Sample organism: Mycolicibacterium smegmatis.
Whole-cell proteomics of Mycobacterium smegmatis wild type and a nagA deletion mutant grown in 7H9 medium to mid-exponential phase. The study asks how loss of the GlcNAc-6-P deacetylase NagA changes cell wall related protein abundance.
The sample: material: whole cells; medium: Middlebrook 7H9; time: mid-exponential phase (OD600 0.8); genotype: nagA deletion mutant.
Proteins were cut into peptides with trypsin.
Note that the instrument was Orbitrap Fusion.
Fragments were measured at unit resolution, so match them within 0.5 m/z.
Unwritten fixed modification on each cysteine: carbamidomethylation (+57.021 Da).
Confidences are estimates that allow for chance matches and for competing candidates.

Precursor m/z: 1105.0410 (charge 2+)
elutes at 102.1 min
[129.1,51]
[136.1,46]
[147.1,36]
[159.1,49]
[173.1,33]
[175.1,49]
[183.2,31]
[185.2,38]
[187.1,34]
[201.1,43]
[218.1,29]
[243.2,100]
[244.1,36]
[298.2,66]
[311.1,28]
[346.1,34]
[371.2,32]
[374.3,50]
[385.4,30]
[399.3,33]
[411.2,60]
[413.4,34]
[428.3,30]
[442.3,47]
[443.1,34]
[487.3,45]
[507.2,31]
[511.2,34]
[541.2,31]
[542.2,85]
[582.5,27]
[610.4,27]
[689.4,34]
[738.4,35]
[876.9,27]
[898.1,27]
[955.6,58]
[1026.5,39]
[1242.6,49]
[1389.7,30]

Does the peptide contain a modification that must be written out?
The answer is no.

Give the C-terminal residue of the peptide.
Lysine, written K.

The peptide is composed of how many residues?
A total of 21 residues.

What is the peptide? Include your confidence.
AGNMLSVFFTDAPVHDFAAAK
Match probability: 0.99

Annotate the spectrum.
  147.1 y1
  218.1 y2
  507.2 y5
  955.6 y9
  1026.5 y10
  1242.6 y12
  1389.7 y13
  129.1 b2
  243.2 b3
  374.3 b4
  487.3 b5

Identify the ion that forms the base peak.
m/z 243.2 = b3; the first 3 residues (AGN), charge 1+.

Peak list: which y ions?
y1, y2, y5, y9, y10, y12 and y13.

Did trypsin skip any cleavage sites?
Count: 0.

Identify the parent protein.
Glutamate-1-semialdehyde 2,1-aminomutase (hemL, A0QR33), residues 368 to 388.